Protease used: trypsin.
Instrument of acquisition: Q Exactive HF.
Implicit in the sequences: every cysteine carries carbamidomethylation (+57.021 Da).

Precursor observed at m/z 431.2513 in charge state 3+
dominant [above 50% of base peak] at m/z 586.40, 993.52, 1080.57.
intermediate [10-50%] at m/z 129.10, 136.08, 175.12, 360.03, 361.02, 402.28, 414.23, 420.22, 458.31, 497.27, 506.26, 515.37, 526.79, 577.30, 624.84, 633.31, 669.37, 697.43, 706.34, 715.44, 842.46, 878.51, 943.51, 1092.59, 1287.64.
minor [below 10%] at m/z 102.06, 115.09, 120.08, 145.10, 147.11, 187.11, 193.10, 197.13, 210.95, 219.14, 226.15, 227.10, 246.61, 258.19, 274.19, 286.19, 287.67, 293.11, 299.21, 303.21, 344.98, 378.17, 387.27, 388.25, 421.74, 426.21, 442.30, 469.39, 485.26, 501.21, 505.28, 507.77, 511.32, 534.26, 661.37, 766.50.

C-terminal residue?
Lysine, symbol K.

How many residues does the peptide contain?
Residue count: 11.

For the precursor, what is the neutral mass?
1290.732 Da. Working: subtract the proton mass 1.00728 from the m/z, then multiply by 3.

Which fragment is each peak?
147.11 [y1] | 303.21 [y2] | 402.28 [y3] | 515.37 [y4] | 258.19 [y4(2+)] | 586.40 [y5] | 715.44 [y6] | 878.51 [y7] | 497.27 [y8(2+)] | 1092.59 [y9] | 299.21 [b3] | 414.23 [b4] | 577.30 [b5] | 706.34 [b6] | 129.10 [y1-H2O] | 286.19 [y2-NH3] | 697.43 [y6-H2O] | 293.11 [internal YE] | 378.17 [internal VDY] | 506.26 [internal KVDY] | 102.06 [imm(E)] | 136.08 [imm(Y)]

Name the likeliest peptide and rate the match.
1. AKVDYEAIVRK, 0.99

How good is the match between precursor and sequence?
The deviation from the calculated m/z of 431.2505 is +1.9 ppm.